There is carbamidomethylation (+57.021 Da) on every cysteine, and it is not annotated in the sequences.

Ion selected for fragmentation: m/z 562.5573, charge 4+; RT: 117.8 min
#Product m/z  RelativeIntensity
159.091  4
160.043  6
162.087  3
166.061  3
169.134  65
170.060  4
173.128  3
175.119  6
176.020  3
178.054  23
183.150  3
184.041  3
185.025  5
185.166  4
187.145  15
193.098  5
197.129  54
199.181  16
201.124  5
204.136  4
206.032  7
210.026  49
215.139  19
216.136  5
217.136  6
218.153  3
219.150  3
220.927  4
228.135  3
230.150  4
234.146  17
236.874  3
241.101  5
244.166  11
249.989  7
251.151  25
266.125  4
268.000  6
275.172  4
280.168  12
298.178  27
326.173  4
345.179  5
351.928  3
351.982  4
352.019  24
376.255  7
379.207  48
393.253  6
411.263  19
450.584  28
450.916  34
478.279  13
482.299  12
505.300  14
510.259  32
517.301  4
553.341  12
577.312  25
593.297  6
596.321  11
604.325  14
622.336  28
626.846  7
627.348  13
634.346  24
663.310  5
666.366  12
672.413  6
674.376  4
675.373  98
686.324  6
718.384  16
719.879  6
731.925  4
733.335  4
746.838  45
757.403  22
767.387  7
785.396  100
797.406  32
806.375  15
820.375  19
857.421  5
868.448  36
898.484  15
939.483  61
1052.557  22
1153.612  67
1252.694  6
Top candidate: LHQVSGYLPVTLAAYEETKK
Chance of being right: 90%
Other contenders: LHQVSGYLPVTIAAYEETKK (confidence 10%)
I/L variants: identical fragment masses.
Elemental formula: C103H163N25O31; Precursor error: +2.4 ppm; Share of listed intensity explained: 68%; Cleavages seen: 15 of 19; Order taken from the database: L1-H2, S5-G6, T18-K20
Fragment annotation (first sequence):
ion	m/z
y(3)	376.255
y(4)	505.300
y(5)	634.346
y(6)	797.406
y(7)	868.448
y(8)	939.483
y(9)	1052.557
y(10)	1153.612
y(10)^2	577.312
y(11)	1252.694
y(11)^2	626.846
y(12)^2	675.373
y(12)^3	450.584
y(13)^2	731.925
y(18)^3	666.366
b(2)	251.151
b(3)	379.207
b(4)	478.279
b(6)	622.336
b(7)	785.396
b(8)	898.484
b(6)-H2O	604.325
b(7)-H2O	767.387
a(7)	757.403
int. PV-CO	169.134
int. VT-CO	173.128
int. TL-CO	187.145
int. PV	197.129
int. VT	201.124
int. TL	215.139
int. QV	228.135
int. TK	230.150
int. HQ	266.125
int. PVT-H2O	280.168
int. PVT	298.178
int. LPVT	411.263
int. PVTLA	482.299
int. PVTLAA	553.341
y(12)^3 iso1	450.916

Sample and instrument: Protease used: trypsin. What were the spectra measured on? Q Exactive.